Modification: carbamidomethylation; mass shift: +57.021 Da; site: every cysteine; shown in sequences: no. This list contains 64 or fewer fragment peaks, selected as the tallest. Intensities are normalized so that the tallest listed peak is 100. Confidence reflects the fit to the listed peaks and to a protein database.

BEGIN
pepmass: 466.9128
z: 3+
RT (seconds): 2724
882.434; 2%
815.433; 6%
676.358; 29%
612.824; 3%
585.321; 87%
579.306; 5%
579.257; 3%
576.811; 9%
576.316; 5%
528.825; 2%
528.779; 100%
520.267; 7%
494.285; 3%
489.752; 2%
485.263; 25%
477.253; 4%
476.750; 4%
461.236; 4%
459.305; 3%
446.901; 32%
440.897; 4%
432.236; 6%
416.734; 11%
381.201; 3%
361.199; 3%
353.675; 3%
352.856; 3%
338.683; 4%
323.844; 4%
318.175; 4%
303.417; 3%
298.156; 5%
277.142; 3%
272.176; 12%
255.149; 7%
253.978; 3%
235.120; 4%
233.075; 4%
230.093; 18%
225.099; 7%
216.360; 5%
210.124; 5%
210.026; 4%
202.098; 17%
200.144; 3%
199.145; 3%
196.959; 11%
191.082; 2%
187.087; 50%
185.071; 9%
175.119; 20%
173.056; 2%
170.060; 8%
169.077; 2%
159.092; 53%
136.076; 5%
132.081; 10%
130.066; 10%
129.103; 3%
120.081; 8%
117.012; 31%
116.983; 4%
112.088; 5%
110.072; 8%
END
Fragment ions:
- y1, 175.119
- y2, 361.199
- y3, 432.236
- y4, 579.306
- y5, 676.358
- y5++, 338.683
- y6++, 416.734
- y7++, 485.263
- y7+++, 323.844
- y8++, 528.779
- y8+++, 352.856
- y9++, 585.321
- b1, 230.093
- y6-NH3, 815.433
- y7-NH3++, 476.750
- y8-NH3++, 520.267
- y9-H2O++, 576.316
- y9-NH3++, 576.811
- b5-NH3++, 353.675
- a1, 202.098
- parent-NH3+++, 461.236
- SH internal, 225.099
- SHR internal, 381.201
- LSHR internal, 494.285
- immonium H, 110.072
- immonium R-NH3, 112.088
- immonium F, 120.081
- immonium W, 159.092
- y7-NH3++ M+1, 477.253
Proposed sequence: [Carbamyl]-WLSHRPFAWR
Chance of being right: 0.90
Also possible: -
Molecular formula: C67H91N21O13; Calculated mass: 1397.7105 Da; Precursor error: +4.3 ppm; Bonds covered: 9 of 9; Protein: Heat shock protein, Hsp20 family (NITINOP_0928, A0A0S4KQ63); Protein positions: 49-58; Precursor neutral mass: 1397.717 Da; Stretches of unproven order: none

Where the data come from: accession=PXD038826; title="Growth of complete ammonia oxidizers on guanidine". In terms of species, the sample is from Candidatus Nitrospira inopinata. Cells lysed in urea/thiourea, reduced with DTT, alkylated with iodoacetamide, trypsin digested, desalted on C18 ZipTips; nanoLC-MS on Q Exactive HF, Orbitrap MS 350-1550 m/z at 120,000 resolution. The digestion used trypsin. Fragmentation: HCD; instrument: Q Exactive HF.